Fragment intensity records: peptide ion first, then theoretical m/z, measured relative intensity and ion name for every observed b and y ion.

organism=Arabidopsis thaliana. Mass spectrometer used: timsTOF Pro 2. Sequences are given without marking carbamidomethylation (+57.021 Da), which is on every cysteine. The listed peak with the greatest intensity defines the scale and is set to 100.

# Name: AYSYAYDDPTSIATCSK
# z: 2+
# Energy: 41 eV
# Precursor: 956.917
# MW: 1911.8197
(485.203,23) b4, (556.240,58) b5, (566.260,87) y5, (949.357,69) b8, (964.477,100) y9, (1079.504,10) y10, (1194.531,54) y11, (1357.594,84) y12
END

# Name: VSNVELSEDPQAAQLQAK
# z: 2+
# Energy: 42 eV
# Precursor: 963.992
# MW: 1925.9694
(346.208,100) y3, (400.219,27) b4, (529.262,36) b5, (587.351,28) y5, (642.346,52) b6, (729.378,64) b7, (729.425,55) y7, (858.420,41) b8,
(954.537,55) y9, (973.447,41) b9, (1069.564,43) y10, (1285.638,34) y12
END

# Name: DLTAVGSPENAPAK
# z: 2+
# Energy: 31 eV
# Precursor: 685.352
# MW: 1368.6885
(401.203,57) b4, (813.410,100) y8, (870.420,70) b9, (870.432,90) y9, (969.500,68) y10, (1055.500,58) b11
END

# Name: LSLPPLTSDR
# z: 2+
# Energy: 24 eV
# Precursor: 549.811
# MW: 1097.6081
(411.260,47) b4, (478.226,100) y4, (591.310,63) y5, (688.362,82) y6, (785.415,89) y7, (985.531,61) y9
END